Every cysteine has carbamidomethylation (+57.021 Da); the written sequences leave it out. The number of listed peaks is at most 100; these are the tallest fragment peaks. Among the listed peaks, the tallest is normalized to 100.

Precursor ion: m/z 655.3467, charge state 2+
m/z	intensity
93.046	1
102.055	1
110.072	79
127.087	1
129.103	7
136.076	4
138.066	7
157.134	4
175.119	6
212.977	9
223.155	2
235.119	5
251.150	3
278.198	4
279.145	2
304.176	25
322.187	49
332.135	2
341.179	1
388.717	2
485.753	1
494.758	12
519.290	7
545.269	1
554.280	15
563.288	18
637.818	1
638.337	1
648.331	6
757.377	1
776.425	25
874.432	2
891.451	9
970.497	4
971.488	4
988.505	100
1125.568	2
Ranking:
1) ALHPDKESSIGR [99%]
Chemical formula: C55H92N18O19; Calculated monoisotopic mass: 1308.6786 Da; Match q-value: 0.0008; Neutral mass: 1308.679 Da; Order not fixed by the main ion series: A1-L2, S8-G11
Identified fragments:
y9	988.505
Imm-H	110.072
b3	322.187
y7	776.425
b3-H2O	304.176
y10²⁺	563.288
y10-H2O²⁺	554.280
y9²⁺	494.758
y8	891.451
y5	519.290
y6	648.331
y1	175.119
int(HP)	235.119
y9-H2O	970.497
a2	157.134
y9-NH3	971.488
int(LH)	251.150
y7²⁺	388.717
y10	1125.568
int(LH-CO)	223.155
y8-NH3	874.432
y9-H2O²⁺	485.753
int(PDK)	341.179
Imm-E	102.055

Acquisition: The biological source of the sample is Dreissena polymorpha. The proteins were cleaved with trypsin. These spectra were measured on Q Exactive.